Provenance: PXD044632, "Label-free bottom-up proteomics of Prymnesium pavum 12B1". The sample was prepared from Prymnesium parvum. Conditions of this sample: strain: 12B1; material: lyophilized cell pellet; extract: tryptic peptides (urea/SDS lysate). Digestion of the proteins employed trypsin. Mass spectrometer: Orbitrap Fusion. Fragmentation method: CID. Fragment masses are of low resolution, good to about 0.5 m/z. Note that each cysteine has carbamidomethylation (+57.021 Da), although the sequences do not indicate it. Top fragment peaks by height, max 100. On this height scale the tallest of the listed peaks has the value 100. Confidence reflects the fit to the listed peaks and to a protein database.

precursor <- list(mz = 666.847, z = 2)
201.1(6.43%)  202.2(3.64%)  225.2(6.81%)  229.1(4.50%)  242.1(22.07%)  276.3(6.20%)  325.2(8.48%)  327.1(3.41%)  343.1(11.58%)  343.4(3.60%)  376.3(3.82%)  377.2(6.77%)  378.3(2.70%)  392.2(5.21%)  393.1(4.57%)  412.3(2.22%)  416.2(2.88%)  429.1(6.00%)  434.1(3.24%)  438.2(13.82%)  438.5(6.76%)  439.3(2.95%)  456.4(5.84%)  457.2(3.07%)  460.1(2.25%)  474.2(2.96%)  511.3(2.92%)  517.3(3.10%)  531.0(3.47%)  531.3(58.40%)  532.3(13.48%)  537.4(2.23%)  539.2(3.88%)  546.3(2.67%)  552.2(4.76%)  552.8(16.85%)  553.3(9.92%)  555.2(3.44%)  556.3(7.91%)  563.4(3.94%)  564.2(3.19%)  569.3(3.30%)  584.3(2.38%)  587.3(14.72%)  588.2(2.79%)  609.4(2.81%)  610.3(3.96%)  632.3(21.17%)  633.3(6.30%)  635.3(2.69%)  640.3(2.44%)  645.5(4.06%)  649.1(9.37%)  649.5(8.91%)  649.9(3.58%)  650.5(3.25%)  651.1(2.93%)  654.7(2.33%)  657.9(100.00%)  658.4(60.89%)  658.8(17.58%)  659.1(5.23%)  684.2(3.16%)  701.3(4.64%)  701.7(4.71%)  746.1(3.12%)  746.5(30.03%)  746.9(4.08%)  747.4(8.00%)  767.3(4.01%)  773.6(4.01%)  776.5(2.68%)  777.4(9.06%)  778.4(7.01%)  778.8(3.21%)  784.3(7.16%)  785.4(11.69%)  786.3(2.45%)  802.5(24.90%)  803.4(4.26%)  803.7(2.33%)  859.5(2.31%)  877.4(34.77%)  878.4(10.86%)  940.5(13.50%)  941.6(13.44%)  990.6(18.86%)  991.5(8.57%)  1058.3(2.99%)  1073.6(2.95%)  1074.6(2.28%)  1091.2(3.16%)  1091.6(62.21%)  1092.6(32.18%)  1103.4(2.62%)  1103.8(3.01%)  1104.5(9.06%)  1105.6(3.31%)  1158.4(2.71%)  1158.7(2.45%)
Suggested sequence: IQTLMNTPGTTR
P(correct): 99%
Chemical formula: C55H97N17O19S
Intensity explained: 60%
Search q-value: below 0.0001
From protein: K Homology domain-containing protein (AB1Y20_013767, A0AB34IGE5)
Residues whose order the peaks leave open: I1-Q2, P8-G9
Explained peaks: 225.2 (b2-NH3); 242.1 (b2); 276.3 (y2); 325.2 (b3-H2O); 343.1 (b3); 377.2 (y3); 438.2 (b4-H2O); 456.4 (b4); 531.3 (y5); 532.3 (y5 iso1); 569.3 (b5-H2O); 587.3 (b5); 588.2 (b5 iso1); 632.3 (y6); 633.3 (y6 iso1); 657.9 (precursor-H2O++); 701.3 (b6); 746.5 (y7); 784.3 (b7-H2O); 785.4 (b7-NH3); 786.3 (b7-NH3 iso1); 802.5 (b7); 803.4 (b7 iso1); 859.5 (y8-H2O); 877.4 (y8); 878.4 (y8 iso1); 990.6 (y9); 991.5 (y9 iso1); 1073.6 (y10-H2O); 1074.6 (y10-H2O iso1); 1091.6 (y10); 1092.6 (y10 iso1); 1158.7 (b11)